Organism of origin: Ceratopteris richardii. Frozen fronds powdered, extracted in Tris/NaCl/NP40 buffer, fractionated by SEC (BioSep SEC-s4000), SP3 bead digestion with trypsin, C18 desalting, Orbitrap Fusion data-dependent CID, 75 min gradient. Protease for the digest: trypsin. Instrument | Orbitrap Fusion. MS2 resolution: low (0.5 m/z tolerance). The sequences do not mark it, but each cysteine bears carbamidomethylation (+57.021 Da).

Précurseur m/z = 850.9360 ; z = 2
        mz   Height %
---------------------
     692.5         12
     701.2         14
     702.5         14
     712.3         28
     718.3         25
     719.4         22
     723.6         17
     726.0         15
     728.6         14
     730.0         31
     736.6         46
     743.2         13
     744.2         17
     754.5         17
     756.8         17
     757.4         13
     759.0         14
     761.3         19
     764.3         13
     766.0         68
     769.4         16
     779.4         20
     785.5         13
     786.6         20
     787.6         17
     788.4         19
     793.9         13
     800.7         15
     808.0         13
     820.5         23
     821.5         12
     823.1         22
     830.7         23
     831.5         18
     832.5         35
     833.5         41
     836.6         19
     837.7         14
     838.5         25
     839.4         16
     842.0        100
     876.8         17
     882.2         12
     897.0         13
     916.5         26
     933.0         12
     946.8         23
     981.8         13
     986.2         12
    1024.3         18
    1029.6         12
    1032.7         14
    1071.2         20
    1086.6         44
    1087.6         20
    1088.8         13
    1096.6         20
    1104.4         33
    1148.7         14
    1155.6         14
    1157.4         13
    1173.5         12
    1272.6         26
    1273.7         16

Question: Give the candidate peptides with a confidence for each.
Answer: ELGEWGLENYLHIK
ID confidence: 0.99
Close rivals: none

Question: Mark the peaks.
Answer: 916.5 is y7; 1029.6 is y8; 1086.6 is y9; 1272.6 is y10; 730.0 is y12++; 785.5 is b7; 1173.5 is b10-H2O; 842.0 is prec-H2O++; 1087.6 is y9 M+1; 1273.7 is y10 M+1

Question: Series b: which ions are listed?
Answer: b7.